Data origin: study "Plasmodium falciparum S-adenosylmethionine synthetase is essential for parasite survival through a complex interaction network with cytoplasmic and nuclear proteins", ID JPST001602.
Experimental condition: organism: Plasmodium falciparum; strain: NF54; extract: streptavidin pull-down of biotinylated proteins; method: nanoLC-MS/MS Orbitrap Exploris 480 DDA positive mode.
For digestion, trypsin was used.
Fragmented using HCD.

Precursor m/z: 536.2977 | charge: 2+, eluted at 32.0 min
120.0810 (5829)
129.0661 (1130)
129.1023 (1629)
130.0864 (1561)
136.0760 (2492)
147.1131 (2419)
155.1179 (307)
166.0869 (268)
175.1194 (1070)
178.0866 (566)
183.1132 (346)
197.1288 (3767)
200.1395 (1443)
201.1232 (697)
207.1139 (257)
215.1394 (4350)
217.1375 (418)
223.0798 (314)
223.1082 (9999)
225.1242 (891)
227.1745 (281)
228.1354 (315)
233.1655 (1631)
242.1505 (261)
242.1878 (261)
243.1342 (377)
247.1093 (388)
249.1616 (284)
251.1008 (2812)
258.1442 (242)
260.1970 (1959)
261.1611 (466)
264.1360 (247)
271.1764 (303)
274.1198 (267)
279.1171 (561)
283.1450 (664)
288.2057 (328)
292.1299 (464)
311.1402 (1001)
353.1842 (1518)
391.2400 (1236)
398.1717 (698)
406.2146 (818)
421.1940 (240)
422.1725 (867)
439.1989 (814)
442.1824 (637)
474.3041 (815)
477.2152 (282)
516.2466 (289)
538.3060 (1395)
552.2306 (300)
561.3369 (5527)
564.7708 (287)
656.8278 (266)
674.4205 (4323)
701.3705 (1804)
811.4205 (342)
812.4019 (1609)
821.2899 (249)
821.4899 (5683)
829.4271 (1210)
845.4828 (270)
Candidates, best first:
1. SYFISSVIR (99%)
Modified residues: none
Formula: C50H78N12O14
Share of listed intensity explained: 53%
Bonds covered: 6 of 8
Order not fixed by the main ion series: S1-Y2, S6-V7
Peak annotations: 175.1194 [y1], 288.2057 [y2], 474.3041 [y4], 561.3369 [y5], 674.4205 [y6], 821.4899 [y7], 251.1008 [b2], 398.1717 [b3], 271.1764 [y2-17], 223.1082 [a2], 183.1132 [int. IS-18], 201.1232 [int. IS], 233.1655 [int. FI-28], 261.1611 [int. FI], 283.1450 [int. YF-28], 311.1402 [int. YF], 120.0810 [F immonium], 136.0760 [Y immonium]